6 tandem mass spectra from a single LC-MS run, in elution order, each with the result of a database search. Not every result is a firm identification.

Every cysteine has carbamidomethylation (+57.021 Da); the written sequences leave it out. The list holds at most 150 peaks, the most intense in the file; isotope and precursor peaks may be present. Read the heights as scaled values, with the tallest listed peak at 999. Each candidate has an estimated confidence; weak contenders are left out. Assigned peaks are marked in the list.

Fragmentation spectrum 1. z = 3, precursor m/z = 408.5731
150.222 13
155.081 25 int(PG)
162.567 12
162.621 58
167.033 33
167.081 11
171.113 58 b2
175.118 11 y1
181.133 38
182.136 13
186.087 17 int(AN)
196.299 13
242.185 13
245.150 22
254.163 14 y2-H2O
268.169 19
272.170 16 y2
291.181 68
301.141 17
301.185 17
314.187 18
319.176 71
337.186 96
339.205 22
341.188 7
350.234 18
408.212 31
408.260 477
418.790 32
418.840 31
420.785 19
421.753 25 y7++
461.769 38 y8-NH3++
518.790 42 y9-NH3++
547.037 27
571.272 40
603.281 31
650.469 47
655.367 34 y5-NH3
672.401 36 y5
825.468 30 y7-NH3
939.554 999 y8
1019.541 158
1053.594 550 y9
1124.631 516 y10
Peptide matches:
1) VANPGLMIRPR (near certain, 99%)
Elemental formula: C53H94N18O13S

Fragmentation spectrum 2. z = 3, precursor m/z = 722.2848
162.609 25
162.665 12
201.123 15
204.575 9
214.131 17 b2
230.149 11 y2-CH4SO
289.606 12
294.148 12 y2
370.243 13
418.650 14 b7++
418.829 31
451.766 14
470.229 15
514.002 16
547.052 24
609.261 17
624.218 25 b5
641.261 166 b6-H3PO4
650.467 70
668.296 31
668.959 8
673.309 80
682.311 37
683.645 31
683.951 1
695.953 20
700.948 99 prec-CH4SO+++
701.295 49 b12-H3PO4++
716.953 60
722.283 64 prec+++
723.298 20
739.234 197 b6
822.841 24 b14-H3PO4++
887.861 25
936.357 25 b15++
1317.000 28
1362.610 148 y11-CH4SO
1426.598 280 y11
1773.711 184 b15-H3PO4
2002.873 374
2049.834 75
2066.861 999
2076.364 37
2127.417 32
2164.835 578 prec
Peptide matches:
1) RGS[Phospho]QDDPFNMDRDQEM[Oxidation]K (very likely, 90%)
Elemental formula: C82H130N27O36PS2

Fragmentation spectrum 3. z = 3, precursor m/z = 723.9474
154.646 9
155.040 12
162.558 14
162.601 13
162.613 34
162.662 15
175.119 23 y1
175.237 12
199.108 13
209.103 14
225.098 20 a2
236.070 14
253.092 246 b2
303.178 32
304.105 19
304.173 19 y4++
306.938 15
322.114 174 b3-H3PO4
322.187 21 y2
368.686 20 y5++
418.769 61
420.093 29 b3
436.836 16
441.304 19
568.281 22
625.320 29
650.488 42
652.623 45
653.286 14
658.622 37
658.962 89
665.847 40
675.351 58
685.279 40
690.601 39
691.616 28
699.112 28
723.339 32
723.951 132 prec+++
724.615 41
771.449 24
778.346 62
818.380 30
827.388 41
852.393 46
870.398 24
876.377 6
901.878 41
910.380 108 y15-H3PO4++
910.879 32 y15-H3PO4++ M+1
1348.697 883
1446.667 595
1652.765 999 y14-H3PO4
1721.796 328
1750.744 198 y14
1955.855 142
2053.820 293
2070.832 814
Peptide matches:
1) DHS[Phospho]PTSVAYNS[Phospho]DEERFR (toss-up, 40%)
2) DHS[Phospho]PTS[Phospho]VAYNSDEERFR (long shot, 20%)
3) DHS[Phospho]PT[Phospho]SVAYNSDEERFR (long shot, 15%)
4) DHS[Phospho]PTSVAY[Phospho]NSDEERFR (long shot, 10%)
Same sequence; the site is what is uncertain.

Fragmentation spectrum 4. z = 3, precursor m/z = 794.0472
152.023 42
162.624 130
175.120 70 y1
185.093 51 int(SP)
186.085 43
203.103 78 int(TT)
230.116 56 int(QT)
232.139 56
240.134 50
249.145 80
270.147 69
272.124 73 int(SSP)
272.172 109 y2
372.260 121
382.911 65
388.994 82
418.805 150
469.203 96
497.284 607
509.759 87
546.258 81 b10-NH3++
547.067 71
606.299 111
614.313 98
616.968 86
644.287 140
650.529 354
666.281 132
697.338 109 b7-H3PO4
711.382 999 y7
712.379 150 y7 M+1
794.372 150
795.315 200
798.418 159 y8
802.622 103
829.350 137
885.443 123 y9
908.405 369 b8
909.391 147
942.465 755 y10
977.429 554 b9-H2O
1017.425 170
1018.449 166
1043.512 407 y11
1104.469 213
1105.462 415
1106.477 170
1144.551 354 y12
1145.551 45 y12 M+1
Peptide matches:
1) HQS[Phospho]PPPAISLQTTGSSPSPSAPR (very likely, 90%)
Elemental formula: C98H159N30O37P

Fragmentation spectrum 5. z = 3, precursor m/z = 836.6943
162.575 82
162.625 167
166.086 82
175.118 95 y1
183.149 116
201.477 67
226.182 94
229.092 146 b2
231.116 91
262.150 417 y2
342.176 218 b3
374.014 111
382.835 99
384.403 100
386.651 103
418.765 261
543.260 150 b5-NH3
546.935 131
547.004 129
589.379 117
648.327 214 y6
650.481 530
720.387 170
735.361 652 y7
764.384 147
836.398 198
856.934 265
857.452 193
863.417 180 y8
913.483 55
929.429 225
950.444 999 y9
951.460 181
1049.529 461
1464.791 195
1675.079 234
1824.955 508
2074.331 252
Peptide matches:
1) NNLFADS[Phospho]TDLQCVSQSSLADSR (toss-up, 55%)
2) NNLFADST[Phospho]DLQCVSQSSLADSR (long shot, 35%)
Same sequence; the site is what is uncertain.

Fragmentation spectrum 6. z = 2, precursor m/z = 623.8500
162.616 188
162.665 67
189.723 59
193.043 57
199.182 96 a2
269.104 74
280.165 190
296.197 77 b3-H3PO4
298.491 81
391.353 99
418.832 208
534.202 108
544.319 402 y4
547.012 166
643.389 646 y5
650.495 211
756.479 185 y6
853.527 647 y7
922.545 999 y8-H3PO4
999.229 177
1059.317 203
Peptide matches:
1) LLS[Phospho]PLVQQLR (near certain, 99%)
Elemental formula: C53H96N15O17P

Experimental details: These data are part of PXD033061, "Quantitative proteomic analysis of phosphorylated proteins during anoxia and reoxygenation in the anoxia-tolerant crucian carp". Sample source (organism): Carassius carassius. The study asks how protein phosphorylation in the brain and liver of the anoxia-tolerant crucian carp changes during anoxia and reoxygenation. Fish were kept 5 days in normoxia, 5 days in anoxia, or 5 days in anoxia followed by 1 day of reoxygenation, and phosphopeptides were quantified label-free. This deposit holds only brain runs. Conditions of this sample: material: brain; extract: phosphopeptides (TiO2 enrichment). The digest was prepared with trypsin. Acquired on Q Exactive.